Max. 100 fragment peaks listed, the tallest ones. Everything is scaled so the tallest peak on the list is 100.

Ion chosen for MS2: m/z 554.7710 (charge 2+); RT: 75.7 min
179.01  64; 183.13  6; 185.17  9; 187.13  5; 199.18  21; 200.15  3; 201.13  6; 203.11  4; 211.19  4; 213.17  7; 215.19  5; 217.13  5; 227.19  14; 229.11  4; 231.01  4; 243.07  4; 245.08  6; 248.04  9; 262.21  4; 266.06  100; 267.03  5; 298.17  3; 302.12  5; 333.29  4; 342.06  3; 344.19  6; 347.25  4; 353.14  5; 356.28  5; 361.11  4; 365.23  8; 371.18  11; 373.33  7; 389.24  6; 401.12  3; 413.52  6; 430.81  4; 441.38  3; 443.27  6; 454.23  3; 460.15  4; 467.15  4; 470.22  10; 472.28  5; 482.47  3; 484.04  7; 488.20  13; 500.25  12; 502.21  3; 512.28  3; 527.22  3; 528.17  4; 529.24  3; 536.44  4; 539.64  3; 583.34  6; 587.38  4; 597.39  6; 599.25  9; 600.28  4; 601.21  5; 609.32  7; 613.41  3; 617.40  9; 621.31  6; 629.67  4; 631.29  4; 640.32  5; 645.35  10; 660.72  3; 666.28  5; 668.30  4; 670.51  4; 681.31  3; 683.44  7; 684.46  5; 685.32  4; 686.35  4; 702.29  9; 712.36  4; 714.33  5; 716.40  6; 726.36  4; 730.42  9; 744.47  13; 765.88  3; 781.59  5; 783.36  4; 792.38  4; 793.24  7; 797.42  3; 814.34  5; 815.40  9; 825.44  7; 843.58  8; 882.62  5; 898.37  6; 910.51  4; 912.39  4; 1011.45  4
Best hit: ILESGPFVSC(cam) (confidence 0.99)
PTMs: carbamidomethylation on C10 | Theoretical neutral mass: 1107.5270 Da | Error: +0.4 ppm | Bond coverage: 8 of 9 | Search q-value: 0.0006 | From protein: Serotransferrin (TF, Q29443) | Neutral mass: 1107.527 Da
Peak identities: 179.01 y1 +C(cam); 266.06 y2 +S; 365.23 y3 +V; 512.28 y4 +F; 609.32 y5 +P; 666.28 y6 +G; 227.19 b2 +IL; 356.28 b3 +E; 443.27 b4 +S; 500.25 b5 +G; 597.39 b6 +P; 744.47 b7 +F; 843.58 b8 +V; 248.04 y2-H2O; 726.36 b7-H2O; 825.44 b8-H2O; 199.18 a2; 815.40 a8

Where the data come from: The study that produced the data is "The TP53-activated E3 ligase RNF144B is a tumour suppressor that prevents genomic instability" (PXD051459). Source organism: Mus musculus. Protease used: trypsin. MS instrument: Orbitrap Eclipse | fragmentation: HCD. Fragment m/z values are accurate only to about 0.5.